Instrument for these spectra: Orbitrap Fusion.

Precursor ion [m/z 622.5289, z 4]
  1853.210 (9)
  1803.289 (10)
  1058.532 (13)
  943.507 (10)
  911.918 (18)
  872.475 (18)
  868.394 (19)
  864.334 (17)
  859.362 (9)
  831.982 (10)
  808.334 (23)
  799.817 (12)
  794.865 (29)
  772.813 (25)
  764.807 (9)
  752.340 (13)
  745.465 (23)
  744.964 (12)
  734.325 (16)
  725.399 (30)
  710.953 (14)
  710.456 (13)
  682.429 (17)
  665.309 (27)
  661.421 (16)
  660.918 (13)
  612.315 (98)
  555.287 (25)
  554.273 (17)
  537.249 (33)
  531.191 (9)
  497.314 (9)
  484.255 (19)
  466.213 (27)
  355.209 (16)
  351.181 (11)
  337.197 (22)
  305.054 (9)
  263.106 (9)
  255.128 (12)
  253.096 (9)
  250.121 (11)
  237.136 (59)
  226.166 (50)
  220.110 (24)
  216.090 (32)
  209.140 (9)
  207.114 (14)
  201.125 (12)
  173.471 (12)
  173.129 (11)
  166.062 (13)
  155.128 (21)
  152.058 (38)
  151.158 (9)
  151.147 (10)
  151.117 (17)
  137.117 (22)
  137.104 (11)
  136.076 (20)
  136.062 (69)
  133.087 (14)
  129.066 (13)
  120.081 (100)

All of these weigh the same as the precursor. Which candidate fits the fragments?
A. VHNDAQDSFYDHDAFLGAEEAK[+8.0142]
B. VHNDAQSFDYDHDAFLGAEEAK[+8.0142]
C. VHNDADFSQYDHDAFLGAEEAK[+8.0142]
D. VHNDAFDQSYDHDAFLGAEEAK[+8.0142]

It's B: VHNDAQSFDYDHDAFLGAEEAK[+8.0142].

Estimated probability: 0.99
Peak annotations:
Imm-F 120.08
y6 612.32
b2 237.14
y2 226.17
b5 537.25
y7 725.40
y14(2+) 794.87
b4 466.21
b6 665.31
b13(2+) 772.81
y5 555.29
b14(2+) 808.33
y3-H2O 337.20
y1-H2O 137.12
y1 155.13
Imm-Y 136.08
y15(2+) 868.39
y4 484.26
y16(2+) 911.92
y8 872.48
b7-H2O 734.33
y3 355.21
internal-GA 129.07
y10 1058.53
b7 752.34
b14-NH3(2+) 799.82
b3 351.18
y9 943.51
a2 209.14
internal-DH 253.10
internal-FD 263.11
internal-DYDH 531.19